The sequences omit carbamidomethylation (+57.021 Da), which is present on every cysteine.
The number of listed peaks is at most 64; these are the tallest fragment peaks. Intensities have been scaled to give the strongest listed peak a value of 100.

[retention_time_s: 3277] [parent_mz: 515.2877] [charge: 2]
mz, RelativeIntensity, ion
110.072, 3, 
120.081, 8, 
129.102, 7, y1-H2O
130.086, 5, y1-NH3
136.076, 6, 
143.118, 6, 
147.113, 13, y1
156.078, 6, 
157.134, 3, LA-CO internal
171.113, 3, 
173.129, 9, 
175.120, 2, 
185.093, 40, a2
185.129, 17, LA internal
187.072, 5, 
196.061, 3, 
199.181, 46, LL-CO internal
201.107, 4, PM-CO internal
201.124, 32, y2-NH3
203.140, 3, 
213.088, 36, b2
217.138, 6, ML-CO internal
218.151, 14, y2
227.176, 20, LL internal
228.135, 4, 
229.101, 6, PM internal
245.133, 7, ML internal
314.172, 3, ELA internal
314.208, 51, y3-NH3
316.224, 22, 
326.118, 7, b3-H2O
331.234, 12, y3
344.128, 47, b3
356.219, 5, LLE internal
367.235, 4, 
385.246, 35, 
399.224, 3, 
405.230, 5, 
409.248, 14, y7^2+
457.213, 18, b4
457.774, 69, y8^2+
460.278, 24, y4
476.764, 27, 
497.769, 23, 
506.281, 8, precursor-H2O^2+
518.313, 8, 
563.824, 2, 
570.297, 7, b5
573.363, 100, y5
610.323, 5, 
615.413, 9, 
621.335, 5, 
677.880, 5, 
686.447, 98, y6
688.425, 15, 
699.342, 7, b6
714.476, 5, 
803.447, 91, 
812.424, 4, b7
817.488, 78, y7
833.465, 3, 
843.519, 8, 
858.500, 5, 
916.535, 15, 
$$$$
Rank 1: DPMLLELAK
Certainty: 99%
Molecular formula: C46H80N10O14S
Matched intensity: 70%
Bonds covered: 8 of 8
From protein: 116 kDa U5 small nuclear ribonucleoprotein component (EFTUD2, Q15029)
Protein positions: 955-963
Species: Homo sapiens
Neutral mass: 1028.561 Da

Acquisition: The sample originates from Homo sapiens. Method used for fragmentation: HCD.